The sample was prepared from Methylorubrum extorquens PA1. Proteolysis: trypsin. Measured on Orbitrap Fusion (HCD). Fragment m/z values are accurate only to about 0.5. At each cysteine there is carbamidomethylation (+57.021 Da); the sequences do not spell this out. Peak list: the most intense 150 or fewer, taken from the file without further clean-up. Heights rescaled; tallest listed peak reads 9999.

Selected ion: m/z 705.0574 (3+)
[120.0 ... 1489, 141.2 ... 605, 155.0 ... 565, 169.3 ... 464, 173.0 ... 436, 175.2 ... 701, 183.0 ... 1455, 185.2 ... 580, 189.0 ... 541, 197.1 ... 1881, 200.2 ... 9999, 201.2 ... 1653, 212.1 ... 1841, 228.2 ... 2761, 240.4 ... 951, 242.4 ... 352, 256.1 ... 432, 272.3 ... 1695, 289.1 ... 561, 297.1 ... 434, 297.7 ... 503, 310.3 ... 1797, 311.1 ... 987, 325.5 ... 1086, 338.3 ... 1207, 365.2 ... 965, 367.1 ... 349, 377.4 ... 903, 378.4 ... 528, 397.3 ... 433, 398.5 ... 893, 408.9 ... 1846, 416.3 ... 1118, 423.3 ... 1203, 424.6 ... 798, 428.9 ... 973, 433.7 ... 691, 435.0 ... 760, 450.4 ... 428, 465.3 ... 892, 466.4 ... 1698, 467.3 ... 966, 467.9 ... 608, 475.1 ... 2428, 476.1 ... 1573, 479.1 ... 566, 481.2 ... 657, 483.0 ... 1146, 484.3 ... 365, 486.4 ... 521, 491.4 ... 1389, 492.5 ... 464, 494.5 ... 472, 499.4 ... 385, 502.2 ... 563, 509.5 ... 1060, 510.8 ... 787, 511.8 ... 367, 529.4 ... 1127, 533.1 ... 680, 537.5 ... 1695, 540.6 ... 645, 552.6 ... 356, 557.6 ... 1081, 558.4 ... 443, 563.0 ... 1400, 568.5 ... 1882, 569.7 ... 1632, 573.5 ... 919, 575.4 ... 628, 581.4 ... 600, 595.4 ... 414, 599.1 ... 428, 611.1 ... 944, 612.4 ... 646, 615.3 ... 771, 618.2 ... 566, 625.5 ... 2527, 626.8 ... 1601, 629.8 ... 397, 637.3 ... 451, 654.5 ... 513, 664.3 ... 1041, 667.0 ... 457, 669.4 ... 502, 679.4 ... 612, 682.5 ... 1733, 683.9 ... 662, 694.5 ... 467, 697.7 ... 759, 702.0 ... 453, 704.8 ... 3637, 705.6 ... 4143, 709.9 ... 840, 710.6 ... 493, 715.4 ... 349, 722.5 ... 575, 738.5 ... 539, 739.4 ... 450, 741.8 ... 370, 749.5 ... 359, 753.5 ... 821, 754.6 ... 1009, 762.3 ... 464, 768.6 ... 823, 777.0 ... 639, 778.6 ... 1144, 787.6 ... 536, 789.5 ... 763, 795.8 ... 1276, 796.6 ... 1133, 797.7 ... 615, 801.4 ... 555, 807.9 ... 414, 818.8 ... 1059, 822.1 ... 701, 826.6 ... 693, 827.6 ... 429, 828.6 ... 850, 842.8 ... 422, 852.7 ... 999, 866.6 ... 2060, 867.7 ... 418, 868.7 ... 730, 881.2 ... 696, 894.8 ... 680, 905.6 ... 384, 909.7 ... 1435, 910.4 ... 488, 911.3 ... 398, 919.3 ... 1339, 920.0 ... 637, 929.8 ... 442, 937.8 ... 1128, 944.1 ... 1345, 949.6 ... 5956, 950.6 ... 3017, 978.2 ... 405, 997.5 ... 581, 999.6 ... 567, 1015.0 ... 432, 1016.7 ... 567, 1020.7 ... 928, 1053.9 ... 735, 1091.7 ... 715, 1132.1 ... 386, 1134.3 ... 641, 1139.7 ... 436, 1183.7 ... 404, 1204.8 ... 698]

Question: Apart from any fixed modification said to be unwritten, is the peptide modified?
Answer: Modifications to report: none.

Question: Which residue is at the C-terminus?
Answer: Arginine (R)

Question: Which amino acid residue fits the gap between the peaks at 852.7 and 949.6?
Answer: A difference of 96.9 is observed; it matches proline (P), residue mass 97.1.

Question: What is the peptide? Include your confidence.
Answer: {"NIPVLLAGMLAAPNLGTEYR": "secure"}

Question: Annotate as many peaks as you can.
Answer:
200.2	a2
228.2	b2
325.5	b3
338.3	y2
509.5	a5
537.5	b5
568.5	y4
625.5	y5
738.5	y6
778.6	b8
852.7	y7
909.7	b9
949.6	y8
950.6	y8 13C
1020.7	y9
1091.7	y10
1204.8	y11

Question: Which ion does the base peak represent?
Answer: At m/z 200.2 the ion is a2, which denotes the first 2 residues (NI), charge 1+, minus CO.